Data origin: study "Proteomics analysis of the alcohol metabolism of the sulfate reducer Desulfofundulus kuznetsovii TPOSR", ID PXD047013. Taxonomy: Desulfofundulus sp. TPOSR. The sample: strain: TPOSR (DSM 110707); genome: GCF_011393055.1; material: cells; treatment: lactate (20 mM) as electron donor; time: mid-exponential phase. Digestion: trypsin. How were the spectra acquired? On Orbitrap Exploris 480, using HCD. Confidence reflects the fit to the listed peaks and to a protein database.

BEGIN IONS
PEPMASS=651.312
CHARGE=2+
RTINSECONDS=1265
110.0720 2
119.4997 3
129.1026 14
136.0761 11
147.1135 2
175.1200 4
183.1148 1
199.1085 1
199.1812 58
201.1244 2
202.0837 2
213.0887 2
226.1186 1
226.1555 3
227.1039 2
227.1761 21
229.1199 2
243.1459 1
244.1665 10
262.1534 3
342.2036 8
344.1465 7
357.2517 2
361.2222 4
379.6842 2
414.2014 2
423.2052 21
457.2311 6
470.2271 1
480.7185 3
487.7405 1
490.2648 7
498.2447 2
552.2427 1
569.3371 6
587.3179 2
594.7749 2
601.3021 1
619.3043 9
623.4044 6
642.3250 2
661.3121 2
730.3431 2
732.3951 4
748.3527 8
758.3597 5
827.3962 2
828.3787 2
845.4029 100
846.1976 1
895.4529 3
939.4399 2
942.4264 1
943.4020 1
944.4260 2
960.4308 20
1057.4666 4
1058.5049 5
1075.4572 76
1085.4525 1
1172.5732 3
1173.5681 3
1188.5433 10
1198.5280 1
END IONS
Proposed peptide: LLDDPEEEVSR
Confidence: 90%
Mods: none | Matched intensity: 78% | Protein match: Tetratricopeptide repeat-containing protein (SAMN02745219_00746, A0A1M6CSI7) | Neutral mass: 1300.609 Da | Order not fixed by the main ion series: none
Assignments:
m/z 845.4029: y7
m/z 1075.4572: y9
m/z 199.1812: a2
m/z 227.1761: b2
m/z 423.2052: y7^2
m/z 960.4308: y8
m/z 1188.5433: y10
m/z 619.3043: y5
m/z 342.2036: b3
m/z 748.3527: y6
m/z 344.1465: internal LDD
m/z 490.2648: y4
m/z 457.2311: b4
m/z 175.1200: y1
m/z 361.2222: y3
m/z 480.7185: y8^2
m/z 262.1534: y2
m/z 827.3962: y7-H2O
m/z 828.3787: y7-NH3
m/z 229.1199: internal LD
m/z 414.2014: y7-H2O^2
m/z 213.0887: internal DP
m/z 201.1244: internal LD-CO
m/z 227.1039: internal PE
m/z 594.7749: y10^2
m/z 730.3431: y6-H2O
m/z 943.4020: y8-NH3
m/z 601.3021: y5-H2O
m/z 199.1085: internal PE-CO
m/z 942.4264: y8-H2O